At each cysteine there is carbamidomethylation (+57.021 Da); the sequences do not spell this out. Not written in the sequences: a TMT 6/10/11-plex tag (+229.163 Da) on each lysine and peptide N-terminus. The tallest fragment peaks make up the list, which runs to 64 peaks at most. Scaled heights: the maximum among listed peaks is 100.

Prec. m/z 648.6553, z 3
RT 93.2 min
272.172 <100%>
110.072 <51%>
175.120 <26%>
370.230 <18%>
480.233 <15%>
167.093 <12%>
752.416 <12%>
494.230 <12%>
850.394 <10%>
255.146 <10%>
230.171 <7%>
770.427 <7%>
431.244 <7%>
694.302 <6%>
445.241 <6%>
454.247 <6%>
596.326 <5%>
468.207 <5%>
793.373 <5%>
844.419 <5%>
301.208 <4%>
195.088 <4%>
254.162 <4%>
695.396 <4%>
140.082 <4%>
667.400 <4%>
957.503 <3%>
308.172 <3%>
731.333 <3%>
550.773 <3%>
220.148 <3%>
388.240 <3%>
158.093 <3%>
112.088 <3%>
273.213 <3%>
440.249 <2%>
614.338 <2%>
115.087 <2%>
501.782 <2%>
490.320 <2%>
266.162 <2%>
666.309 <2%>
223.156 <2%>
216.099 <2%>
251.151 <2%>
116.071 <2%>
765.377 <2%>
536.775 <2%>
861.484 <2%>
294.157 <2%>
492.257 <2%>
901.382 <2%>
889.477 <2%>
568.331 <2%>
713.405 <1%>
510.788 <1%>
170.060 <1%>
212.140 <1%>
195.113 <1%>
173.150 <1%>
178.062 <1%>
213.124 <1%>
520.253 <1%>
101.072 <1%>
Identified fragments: 101.072 Imm-Q, 110.072 Imm-H, 112.088 Imm-R-17, 158.093 y1-17, 167.093 int(GH-28), 175.120 y1, 195.088 int(GH), 216.099 int(SQ), 223.156 int(HL-28), 230.171 cleaved tag, 251.151 int(HL), 254.162 y2-18, 255.146 y2-17, 272.172 y2, 273.213 a1, 294.157 int(VGH), 301.208 b1, 308.172 int(GHL), 370.230 b2-98, 445.241 b7-98^2, 468.207 b2, 494.230 b7^2, 501.782 b8-98^2, 520.253 int(PEVGH), 550.773 b8^2, 596.326 b4-98, 666.309 a4, 694.302 b4, 695.396 b5-98, 731.333 y6, 752.416 b6-98, 765.377 a5, 793.373 b5, 844.419 y7, 850.394 b6, 889.477 b7-98, 957.503 y8
Plausible peptides:
  AS[Phospho]PEVGHLLSQEDPR - high
Modified residues: phosphorylation on S2
Explained intensity: 81%
Protein: Serine/threonine-protein kinase LMTK1 (Aatk, Q80YE4)
Protein positions: 717-731
Species: Mus musculus
Neutral mass: 1942.944 Da
Order not fixed by the main ion series: P3-E4, S10-D13

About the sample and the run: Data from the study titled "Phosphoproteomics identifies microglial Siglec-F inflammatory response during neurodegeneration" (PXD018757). This sample is of Mus musculus origin. Recorded for this sample: method: TMT labelled, phosphopeptide enrichment, LC-MS/MS. Peptides were produced with trypsin as the protease. The method of fragmentation was HCD.